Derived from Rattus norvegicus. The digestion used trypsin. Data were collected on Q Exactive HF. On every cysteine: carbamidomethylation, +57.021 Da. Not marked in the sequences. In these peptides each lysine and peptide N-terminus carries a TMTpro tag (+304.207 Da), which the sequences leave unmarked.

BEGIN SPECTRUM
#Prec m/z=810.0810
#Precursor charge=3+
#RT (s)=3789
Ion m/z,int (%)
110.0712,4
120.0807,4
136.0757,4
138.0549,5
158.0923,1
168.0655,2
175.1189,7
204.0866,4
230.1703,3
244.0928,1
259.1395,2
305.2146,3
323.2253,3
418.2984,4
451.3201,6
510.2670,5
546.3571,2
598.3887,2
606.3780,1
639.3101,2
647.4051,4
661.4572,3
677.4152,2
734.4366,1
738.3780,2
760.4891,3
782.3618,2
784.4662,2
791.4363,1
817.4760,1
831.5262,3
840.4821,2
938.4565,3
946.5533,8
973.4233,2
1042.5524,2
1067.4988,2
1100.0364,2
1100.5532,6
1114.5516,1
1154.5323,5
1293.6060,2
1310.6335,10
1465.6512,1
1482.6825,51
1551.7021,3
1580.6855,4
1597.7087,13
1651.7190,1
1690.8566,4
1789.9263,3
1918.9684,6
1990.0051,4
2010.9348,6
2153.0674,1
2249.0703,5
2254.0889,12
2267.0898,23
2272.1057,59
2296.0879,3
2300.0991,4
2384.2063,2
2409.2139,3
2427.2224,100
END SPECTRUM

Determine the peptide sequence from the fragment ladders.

Since the precursor at m/z 810.0810 has charge 3+, its neutral mass is 2427.221 Da.

The y series is read from the C-terminus and starts from water plus a proton (19.018):
y1 175.1189: +156.1011 = R
y 510.2670: +335.1481 = an unresolved gap
y 639.3101: +129.0431 = E
y 738.3780: +99.0679 = V
y 938.4565: +200.0785 = possibly A + E (order not shown)
y 1067.4988: +129.0423 = E
y 1154.5323: +87.0335 = S
y 1310.6335: +156.1012 = R
y 1482.6825: +172.0490 = possibly D + G (order not shown)
y 1597.7087: +115.0262 = a gap consistent with D
y 2010.9348: +413.2261 = an unresolved gap
The last y ion falls 417.29 short of MH+, which corresponds to L/I with the terminal +304.21

The b series goes from the N-terminus, and its starting value is a proton (1.007):
b1 418.2984: +417.2911 = L/I with the terminal +304.21
b 546.3571: +128.0587 = possibly Q, or A + G (order not shown)
b 647.4051: +101.0480 = T
b 760.4891: +113.0840 = L/I
b 831.5262: +71.0371 = A
b 946.5533: +115.0271 = a gap consistent with D
b 1690.8566: +744.3033 = an unresolved gap
b 1789.9263: +99.0697 = V
b 1918.9684: +129.0421 = E
b 1990.0051: +71.0367 = A
b 2153.0674: +163.0623 = Y
MH+ minus water minus the last b ion: 257.15 = possibly R + T (order not shown)

The complement of y 175.1189 lies 101.05 from b 2153.0674: T

From these steps alone: L[gap 128.0587]TLA[gap 115.0271][gap 172.0490]RSE[gap 200.0785]VEAYTR. L is written for L/I.

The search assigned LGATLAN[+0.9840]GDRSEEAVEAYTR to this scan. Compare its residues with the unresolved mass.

128.0587 Da is GA, whose residues add up to 128.059.
115.0271 Da is N[+0.9840], whose residues add up to 115.027.
172.0490 Da is GD, whose residues add up to 172.048.
200.0785 Da is EA, whose residues add up to 200.080.
Calculated mass 2427.220 Da; observed 2427.221 Da.

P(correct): 99%
Peak identities: imm(Y) = 136.0757, y1-NH3 = 158.0923, y1 = 175.1189, internal AN[+0.9840]G = 244.0928, y2-NH3 = 259.1395, tag ion = 305.2146, b1 = 418.2984, y4 = 510.2670, b3 = 546.3571, y5 = 639.3101, b4 = 647.4051, y6 = 738.3780, b5 = 760.4891, b6 = 831.5262, y8 = 938.4565, b7 = 946.5533, y9 = 1067.4988, y10 = 1154.5323, y11-NH3 = 1293.6060, y11 = 1310.6335, y13-NH3 = 1465.6512, y13 = 1482.6825, y14-NH3 = 1580.6855, y14 = 1597.7087, y15-NH3 = 1651.7190, b14 = 1690.8566, b15 = 1789.9263, b16 = 1918.9684, b17 = 1990.0051, y19 = 2010.9348, b18 = 2153.0674